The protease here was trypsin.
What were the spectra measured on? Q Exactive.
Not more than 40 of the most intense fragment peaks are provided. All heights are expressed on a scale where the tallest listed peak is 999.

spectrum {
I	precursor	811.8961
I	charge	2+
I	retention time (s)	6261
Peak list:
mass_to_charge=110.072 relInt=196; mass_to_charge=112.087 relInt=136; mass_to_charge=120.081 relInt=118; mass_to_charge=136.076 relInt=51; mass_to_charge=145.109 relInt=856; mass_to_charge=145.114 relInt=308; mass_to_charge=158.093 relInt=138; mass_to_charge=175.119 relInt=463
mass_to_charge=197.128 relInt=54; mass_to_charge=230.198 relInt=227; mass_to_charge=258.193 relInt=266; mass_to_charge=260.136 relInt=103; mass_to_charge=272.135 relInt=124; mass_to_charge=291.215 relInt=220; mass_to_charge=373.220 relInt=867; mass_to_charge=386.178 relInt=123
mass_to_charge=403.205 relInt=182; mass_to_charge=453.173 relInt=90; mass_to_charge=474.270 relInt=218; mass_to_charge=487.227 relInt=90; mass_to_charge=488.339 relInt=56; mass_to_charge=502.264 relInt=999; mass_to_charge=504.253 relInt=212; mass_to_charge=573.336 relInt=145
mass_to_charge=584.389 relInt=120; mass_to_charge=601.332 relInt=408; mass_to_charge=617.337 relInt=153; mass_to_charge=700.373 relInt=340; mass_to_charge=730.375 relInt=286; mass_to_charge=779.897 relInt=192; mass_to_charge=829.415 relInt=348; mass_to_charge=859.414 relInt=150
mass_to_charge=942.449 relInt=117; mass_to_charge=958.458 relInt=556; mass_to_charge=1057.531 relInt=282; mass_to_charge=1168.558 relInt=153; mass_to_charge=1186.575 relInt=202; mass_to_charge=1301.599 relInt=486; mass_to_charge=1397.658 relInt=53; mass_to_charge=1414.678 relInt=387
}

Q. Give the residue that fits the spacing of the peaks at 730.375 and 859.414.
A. That is a gap of 129.039, so it matches glutamate (E) (residue mass 129.043).

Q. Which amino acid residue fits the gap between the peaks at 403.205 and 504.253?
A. For a gap of 101.048, the match is threonine (T), with residue mass 101.048.

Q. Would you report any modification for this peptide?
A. Yes, the following: an iTRAQ 4-plex tag on the N-terminus and oxidation on M7.

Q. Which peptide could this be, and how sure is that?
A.
* [iTRAQ4plex]-IDEVEEM[Oxidation]LTNNR, 99%

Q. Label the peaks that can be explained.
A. 112.087 [Imm-R-NH3]; 145.109 [tag ion]; 158.093 [y1-NH3]; 175.119 [y1]; 230.198 [a1]; 258.193 [b1]; 272.135 [y2-NH3]; 373.220 [b2]; 386.178 [y3-NH3]; 403.205 [y3]; 474.270 [a3]; 487.227 [y4-NH3]; 502.264 [b3]; 504.253 [y4]; 573.336 [a4]; 601.332 [b4]; 617.337 [y5]; 700.373 [y6-CH4SO]; 730.375 [b5]; 779.897 [precursor-CH4SO++]; 829.415 [y7-CH4SO]; 859.414 [b6]; 942.449 [b7-CH4SO]; 958.458 [y8-CH4SO]; 1057.531 [y9-CH4SO]; 1186.575 [y10-CH4SO]; 1301.599 [y11-CH4SO]

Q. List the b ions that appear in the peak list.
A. b1, b2, b3, b4, b5 and b6.

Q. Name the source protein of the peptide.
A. NADH dehydrogenase [ubiquinone] iron-sulfur protein 2, mitochondrial (Ndufs2, Q91WD5), residues 255 to 266.